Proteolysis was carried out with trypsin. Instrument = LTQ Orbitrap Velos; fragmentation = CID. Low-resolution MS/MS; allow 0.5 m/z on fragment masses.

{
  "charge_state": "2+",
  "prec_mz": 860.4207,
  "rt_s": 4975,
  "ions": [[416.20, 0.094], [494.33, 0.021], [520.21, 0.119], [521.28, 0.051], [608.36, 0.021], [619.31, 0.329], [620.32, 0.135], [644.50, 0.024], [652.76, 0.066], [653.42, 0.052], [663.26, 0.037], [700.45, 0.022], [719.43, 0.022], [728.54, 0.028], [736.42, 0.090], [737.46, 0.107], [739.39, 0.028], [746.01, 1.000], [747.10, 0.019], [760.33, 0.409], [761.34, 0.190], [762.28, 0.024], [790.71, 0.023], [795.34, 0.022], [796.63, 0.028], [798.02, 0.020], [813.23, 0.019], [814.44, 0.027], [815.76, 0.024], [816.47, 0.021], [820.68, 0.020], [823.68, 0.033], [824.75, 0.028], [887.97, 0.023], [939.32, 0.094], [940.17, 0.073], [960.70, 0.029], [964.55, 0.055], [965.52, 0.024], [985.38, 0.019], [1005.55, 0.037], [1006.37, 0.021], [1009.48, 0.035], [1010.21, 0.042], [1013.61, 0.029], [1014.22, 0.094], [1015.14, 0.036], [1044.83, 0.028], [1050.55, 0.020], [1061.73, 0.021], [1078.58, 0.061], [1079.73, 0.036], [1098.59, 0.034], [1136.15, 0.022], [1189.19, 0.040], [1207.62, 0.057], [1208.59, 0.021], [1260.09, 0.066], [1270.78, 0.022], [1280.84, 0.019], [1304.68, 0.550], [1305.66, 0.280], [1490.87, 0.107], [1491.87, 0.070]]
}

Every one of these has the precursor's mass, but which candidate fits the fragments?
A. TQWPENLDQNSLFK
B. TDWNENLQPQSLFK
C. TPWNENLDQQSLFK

Choice A, TQWPENLDQNSLFK. Ion types: b and y; matched: 11 for A, 5 for B and 3 for C.

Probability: 99%
Assignments: 416.20 -> b3, 494.33 -> y4, 608.36 -> y5, 719.43 -> y6-NH3, 736.42 -> y6, 739.39 -> b6-NH3, 746.01 -> y12(2+), 964.55 -> y8, 965.52 -> y8 isotope, 1078.58 -> y9, 1079.73 -> y9 isotope, 1207.62 -> y10, 1304.68 -> y11, 1305.66 -> y11 isotope, 1490.87 -> y12, 1491.87 -> y12 isotope